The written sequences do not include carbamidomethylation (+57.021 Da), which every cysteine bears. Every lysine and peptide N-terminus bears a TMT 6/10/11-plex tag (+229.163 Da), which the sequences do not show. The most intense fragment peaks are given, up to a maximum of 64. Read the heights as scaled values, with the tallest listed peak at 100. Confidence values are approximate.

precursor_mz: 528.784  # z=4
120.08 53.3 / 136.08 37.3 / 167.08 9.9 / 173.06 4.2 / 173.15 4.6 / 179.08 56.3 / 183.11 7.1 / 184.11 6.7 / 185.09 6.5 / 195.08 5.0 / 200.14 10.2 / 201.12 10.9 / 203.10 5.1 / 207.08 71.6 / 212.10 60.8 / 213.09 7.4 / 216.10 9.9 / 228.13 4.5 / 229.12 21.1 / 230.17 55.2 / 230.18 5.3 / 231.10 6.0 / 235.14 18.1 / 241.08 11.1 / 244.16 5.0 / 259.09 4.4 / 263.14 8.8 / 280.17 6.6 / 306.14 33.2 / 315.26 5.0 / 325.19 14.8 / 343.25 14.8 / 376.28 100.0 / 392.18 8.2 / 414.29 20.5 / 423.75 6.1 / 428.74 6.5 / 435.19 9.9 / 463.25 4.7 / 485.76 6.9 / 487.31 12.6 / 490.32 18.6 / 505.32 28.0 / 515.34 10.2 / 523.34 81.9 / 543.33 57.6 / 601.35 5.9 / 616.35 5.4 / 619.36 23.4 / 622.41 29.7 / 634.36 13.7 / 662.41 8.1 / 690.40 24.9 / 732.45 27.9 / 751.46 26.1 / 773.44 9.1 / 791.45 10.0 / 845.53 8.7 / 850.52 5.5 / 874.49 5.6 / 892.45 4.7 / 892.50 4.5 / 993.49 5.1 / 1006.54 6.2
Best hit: IAEFTTNLTEEEEK [0.99]
PTMs: only the fixed ones; Calculated mass: 2111.1040 Da; Bond coverage: 12 of 13; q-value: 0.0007; Source protein: Myosin-9 (MYH9, P35579); Protein positions: 1001-1014; Species: Homo sapiens
Assignments:
imm. F 120.08
intact tag 230.17
y2-H2O²⁺ 244.16
a1 315.26
b1 343.25
y1 376.28
b2 414.29
y2-H2O 487.31
y2 505.32
a3 515.34
b3 543.33
y3-H2O 616.35
y3 634.36
a4 662.41
b4 690.40
b5-H2O 773.44
b5 791.45
b6-H2O 874.49
y5 892.45
b6 892.50
y6 993.49
b7 1006.54

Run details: Origin (species): Homo sapiens. The enzyme used for digestion was trypsin. Spectra from Q Exactive HF, fragmentation method HCD.